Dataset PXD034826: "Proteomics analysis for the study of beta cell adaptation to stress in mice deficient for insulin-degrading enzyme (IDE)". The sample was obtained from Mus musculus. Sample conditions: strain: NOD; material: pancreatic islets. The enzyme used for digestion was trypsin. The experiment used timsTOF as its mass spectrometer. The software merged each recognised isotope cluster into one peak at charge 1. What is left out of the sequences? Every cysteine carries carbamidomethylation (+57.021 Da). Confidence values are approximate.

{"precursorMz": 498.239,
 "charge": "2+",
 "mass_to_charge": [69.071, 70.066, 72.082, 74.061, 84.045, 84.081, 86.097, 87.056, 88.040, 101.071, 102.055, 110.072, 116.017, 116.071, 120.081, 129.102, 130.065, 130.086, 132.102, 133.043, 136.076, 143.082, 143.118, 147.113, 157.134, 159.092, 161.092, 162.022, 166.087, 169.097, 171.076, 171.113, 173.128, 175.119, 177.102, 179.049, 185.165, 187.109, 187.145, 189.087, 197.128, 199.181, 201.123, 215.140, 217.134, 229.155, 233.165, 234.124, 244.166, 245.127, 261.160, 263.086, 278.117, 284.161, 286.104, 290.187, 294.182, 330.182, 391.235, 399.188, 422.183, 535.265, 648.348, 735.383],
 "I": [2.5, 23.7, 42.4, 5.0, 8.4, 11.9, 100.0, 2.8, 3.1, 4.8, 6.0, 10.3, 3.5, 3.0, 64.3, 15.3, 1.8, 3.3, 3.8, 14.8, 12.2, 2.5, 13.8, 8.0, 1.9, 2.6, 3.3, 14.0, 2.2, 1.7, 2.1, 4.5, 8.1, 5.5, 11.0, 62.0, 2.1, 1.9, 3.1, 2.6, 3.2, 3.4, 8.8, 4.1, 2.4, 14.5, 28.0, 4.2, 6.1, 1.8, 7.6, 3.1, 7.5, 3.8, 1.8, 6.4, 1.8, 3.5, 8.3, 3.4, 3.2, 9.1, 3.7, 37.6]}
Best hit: unidentified